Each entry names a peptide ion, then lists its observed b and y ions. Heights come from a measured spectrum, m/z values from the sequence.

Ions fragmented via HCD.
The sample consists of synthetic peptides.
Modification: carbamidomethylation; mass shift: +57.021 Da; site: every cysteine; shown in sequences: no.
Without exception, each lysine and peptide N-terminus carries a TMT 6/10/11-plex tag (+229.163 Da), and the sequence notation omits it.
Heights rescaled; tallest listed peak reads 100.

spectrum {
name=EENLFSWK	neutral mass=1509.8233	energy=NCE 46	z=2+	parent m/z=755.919
pk 359.213 69 b1+
pk 376.276 42 y1+
pk 488.255 68 b2+
pk 562.355 18 y2+
pk 602.298 100 b3+
pk 649.387 16 y3+
pk 715.382 29 b4+
pk 796.456 7 y4+
pk 862.451 10 b5+
pk 909.540 1 y5+
pk 949.483 3 b6+
}

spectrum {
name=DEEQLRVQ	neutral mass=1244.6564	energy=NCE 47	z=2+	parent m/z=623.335
pk 147.076 43 y1+
pk 246.145 19 y2+
pk 345.197 51 b1+
pk 402.246 12 y3+
pk 474.240 57 b2+
pk 500.767 22 b6++
pk 515.330 15 y4+
pk 550.301 2 b7++
pk 603.282 100 b3+
pk 643.389 19 y5+
pk 731.341 93 b4+
pk 772.431 13 y6+
pk 844.425 25 b5+
pk 901.474 32 y7+
}

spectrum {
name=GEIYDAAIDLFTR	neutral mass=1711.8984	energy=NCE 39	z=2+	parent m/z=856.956
pk 175.119 33 y1+
pk 276.167 7 y2+
pk 287.192 11 b1+
pk 416.234 49 b2+
pk 423.235 7 y3+
pk 529.318 28 b3+
pk 536.319 100 y4+
pk 651.346 6 y5+
pk 692.382 13 b4+
pk 764.430 3 y6+
pk 807.409 59 b5+
pk 835.467 8 y7+
pk 878.446 25 b6+
pk 906.504 52 y8+
pk 949.483 33 b7+
pk 1021.531 8 y9+
pk 1062.567 6 b8+
pk 1177.594 36 b9+
pk 1184.595 10 y10+
pk 1290.678 5 b10+
pk 1297.679 7 y11+
pk 1426.721 2 y12+
}

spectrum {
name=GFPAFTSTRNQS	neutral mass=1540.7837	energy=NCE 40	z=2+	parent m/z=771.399
pk 106.050 1 y1+
pk 234.108 2 y2+
pk 287.192 100 b1+
pk 348.151 3 y3+
pk 434.260 75 b2+
pk 504.252 8 y4+
pk 531.313 6 b3+
pk 597.827 7 b9++
pk 602.350 46 b4+
pk 605.300 8 y5+
pk 654.849 2 b10++
pk 692.332 7 y6+
pk 718.878 2 b11++
pk 749.418 23 b5+
pk 793.380 8 y7+
pk 850.466 9 b6+
pk 937.498 5 b7+
pk 940.448 7 y8+
pk 1011.485 7 y9+
pk 1038.546 3 b8+
pk 1108.538 31 y10+
pk 1255.607 4 y11+
}

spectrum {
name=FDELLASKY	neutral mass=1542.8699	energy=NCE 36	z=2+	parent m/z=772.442
pk 182.081 5 y1+
pk 377.239 29 b1+
pk 492.266 95 b2+
pk 539.339 26 y2+
pk 621.308 94 b3+
pk 626.371 61 y3+
pk 681.905 23 b8++
pk 697.408 75 y4+
pk 734.392 100 b4+
pk 810.492 49 y5+
pk 847.476 86 b5+
pk 918.513 55 b6+
pk 923.576 33 y6+
pk 1005.545 26 b7+
pk 1052.619 44 y7+
pk 1167.646 29 y8+
}